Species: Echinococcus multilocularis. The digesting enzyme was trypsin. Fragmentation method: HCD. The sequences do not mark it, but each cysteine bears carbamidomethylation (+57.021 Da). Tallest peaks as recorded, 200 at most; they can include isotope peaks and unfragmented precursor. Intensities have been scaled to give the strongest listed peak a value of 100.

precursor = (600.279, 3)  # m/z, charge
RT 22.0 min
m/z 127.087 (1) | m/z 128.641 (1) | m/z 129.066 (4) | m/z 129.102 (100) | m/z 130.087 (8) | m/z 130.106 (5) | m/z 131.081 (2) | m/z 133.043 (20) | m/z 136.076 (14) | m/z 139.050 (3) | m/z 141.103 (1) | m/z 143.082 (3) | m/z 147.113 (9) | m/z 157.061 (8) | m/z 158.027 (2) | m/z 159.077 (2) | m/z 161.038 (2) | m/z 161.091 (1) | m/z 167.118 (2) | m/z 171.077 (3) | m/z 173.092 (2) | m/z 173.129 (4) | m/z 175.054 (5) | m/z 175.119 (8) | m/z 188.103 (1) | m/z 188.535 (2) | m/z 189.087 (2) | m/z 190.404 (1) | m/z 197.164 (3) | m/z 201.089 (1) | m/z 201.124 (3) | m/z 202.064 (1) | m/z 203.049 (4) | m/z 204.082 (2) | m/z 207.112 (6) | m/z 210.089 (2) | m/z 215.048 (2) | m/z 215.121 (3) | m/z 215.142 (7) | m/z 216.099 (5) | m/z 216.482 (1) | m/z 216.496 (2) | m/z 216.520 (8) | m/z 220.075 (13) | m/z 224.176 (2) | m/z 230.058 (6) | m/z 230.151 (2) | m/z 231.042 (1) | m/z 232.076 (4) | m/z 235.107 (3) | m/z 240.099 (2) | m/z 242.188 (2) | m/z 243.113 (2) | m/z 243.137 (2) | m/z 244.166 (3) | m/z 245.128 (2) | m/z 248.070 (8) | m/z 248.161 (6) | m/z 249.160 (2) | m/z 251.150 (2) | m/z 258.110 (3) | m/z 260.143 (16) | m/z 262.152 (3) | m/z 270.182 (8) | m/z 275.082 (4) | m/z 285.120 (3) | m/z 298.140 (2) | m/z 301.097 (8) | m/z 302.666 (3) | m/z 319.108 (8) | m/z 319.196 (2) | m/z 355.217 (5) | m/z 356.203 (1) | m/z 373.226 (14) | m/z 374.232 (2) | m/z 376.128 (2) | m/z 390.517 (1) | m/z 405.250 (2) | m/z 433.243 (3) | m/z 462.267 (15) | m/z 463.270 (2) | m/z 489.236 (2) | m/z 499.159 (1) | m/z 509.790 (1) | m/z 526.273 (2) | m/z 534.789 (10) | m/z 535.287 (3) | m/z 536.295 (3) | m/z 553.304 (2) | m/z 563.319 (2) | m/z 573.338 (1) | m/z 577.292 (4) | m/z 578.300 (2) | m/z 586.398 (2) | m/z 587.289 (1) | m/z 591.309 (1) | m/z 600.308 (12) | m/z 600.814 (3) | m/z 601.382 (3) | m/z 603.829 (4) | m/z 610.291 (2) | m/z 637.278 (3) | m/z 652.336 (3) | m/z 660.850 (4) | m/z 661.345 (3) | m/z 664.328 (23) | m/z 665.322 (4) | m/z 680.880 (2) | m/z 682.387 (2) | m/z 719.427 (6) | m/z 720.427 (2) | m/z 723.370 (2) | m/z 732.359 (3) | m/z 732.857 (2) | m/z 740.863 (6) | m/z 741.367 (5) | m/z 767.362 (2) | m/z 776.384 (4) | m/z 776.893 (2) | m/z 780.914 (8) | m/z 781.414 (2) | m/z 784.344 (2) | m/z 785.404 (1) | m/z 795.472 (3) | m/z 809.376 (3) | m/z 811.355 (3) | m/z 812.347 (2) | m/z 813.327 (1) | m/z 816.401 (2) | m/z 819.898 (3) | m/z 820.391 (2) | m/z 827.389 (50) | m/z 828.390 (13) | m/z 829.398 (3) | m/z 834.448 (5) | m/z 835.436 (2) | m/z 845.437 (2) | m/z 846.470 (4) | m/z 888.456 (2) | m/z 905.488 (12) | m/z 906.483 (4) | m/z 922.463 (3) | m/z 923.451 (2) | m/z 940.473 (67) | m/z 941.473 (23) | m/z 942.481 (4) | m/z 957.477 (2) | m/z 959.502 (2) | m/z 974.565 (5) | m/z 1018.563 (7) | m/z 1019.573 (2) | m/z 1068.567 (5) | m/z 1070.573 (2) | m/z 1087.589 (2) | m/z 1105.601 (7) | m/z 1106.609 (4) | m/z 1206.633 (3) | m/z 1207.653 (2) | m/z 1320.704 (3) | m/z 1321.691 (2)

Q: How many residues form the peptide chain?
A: A total of 16 residues.

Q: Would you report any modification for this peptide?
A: No modification to report.

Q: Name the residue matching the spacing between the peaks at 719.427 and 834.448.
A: The gap amounts to 115.021; the matching residue is aspartate (D) at residue mass 115.027.

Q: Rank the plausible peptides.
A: CSACNTSLADRPFATK 0.99

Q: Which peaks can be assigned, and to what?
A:
147.113,y(1)+ +K
248.161,y(2)+ +T
319.196,y(3)+ +A
563.319,y(5)+ +PF
719.427,y(6)+ +R
834.448,y(7)+ +D
905.488,y(8)+ +A
1018.563,y(9)+ +L
509.790,y(9)++
1105.601,y(10)+ +S
553.304,y(10)++
603.829,y(11)++ +T
1320.704,y(12)+ +N
660.850,y(12)++
740.863,y(13)++ +C
776.384,y(14)++ +A
819.898,y(15)++ +S
248.070,b(2)+ +CS
319.108,b(3)+ +A
129.102,y(1)-H2O+
130.087,y(1)-NH3+
230.151,y(2)-H2O+
888.456,y(8)-NH3+
1087.589,y(10)-H2O+
652.336,y(12)-NH3++
732.359,y(13)-NH3++
230.058,b(2)-H2O+
301.097,b(3)-H2O+
133.043,a(1)+
220.075,a(2)+
376.128,internal-CNT
130.106,y(1)-H2O+ isotope
720.427,y(6)+ isotope
732.857,y(13)-NH3++ isotope
741.367,y(13)++ isotope
1019.573,y(9)+ isotope
1106.609,y(10)+ isotope
Likely co-fragmented peptide: MKLYSDSLSR (2+), giving y(1)+ 175.119, b(2)+ 260.143, y(2)+ 262.152, b(3)+ 373.226, y(4)+ 462.267, b(4)+ 536.295, y(5)+ 577.292, y(6)+ 664.328, y(7)+ 827.389, y(8)+ 940.473, y(9)+ 1068.567